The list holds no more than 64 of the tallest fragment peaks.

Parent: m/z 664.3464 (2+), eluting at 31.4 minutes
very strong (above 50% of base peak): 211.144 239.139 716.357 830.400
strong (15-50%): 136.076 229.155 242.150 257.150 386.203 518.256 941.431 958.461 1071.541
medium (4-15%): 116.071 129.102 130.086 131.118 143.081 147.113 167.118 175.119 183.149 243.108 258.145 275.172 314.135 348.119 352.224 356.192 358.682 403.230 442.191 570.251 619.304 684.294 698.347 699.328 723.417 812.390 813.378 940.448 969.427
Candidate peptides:
1) (ac)-TIIQNPTDQQK: very high
Mods: acetylation on the N-terminus; Calculated monoisotopic mass: 1326.6779 Da; Error: +0.2 ppm; Source protein: Proliferation-associated protein 2G4 (PA2G4, Q9UQ80); Observed mass: 1326.678 Da
Assignments: 116.071 is a1 | 129.102 is y1-H2O | 130.086 is y1-NH3 | 147.113 is y1 | 229.155 is a2 | 239.139 is b2-H2O | 242.150 is internal IQ | 243.108 is internal QN | 257.150 is b2 | 258.145 is y2-NH3 | 275.172 is y2 | 314.135 is internal PTD | 352.224 is b3-H2O | 356.192 is internal IQN | 358.682 is y6(2+) | 386.203 is y3-NH3 | 403.230 is y3 | 442.191 is internal PTDQ | 518.256 is y4 | 570.251 is internal PTDQQ | 619.304 is y5 | 698.347 is y6-H2O | 699.328 is y6-NH3 | 716.357 is y6 | 812.390 is y7-H2O | 813.378 is y7-NH3 | 830.400 is y7 | 940.448 is y8-H2O | 941.431 is y8-NH3 | 958.461 is y8 | 1071.541 is y9

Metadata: The material is from Homo sapiens. Protease: trypsin. Ion dissociation was performed by HCD.